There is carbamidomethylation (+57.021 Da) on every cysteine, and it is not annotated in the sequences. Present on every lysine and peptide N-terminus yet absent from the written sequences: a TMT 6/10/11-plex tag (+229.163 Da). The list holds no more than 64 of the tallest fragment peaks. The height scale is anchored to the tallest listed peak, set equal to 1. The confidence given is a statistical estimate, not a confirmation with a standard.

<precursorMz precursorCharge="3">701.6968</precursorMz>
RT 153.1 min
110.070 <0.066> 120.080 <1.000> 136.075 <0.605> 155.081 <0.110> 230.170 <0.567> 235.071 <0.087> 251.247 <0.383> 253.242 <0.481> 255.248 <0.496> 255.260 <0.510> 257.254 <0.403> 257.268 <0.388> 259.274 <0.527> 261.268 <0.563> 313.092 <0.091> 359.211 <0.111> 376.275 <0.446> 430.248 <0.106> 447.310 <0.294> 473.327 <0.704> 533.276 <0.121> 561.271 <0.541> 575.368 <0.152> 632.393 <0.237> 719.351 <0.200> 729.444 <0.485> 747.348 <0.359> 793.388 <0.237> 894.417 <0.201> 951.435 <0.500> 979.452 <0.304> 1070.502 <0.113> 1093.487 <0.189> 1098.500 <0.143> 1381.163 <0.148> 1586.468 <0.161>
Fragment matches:
imm. F	120.080
cleaved tag	230.170
b1	359.211
y1	376.275
b2	430.248
y2	473.327
b5	793.388
b7	979.452
b8	1093.487
Proposed sequence: EAFTDADNFGVSFPK
P(correct): 0.99
Monoisotopic mass: 2102.0726 Da; Precursor mass error: -1.9 ppm; Matched intensity: 30%; From protein: Phospholipid scramblase (MGAL_10B046166, A0A8B6F419); Organism: Mytilus galloprovincialis; Neutral mass: 2102.069 Da
Likely co-fragmented peptide: DSEWFGFYNPGQAK, 3+, precursor 702.02. Ions: y2 447.310, b3 561.271, y3 575.368, y4 632.393, y5 729.444, b4 747.348, b5 894.417, b6 951.435, b7 1098.500

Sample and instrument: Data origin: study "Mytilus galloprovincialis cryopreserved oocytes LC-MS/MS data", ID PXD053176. The material is from Mytilus galloprovincialis. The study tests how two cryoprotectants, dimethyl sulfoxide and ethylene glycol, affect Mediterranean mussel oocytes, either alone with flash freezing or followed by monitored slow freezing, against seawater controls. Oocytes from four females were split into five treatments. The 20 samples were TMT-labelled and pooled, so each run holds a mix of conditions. Sample details: material: oocytes; multiplexed conditions: seawater control, DMSO 1.5 M, ethylene glycol 1.5 M, each cryoprotectant with flash freezing or monitored slow freezing; fraction: 5. Proteins were proteolysed with trypsin. The experiment used LTQ Orbitrap Elite as its mass spectrometer.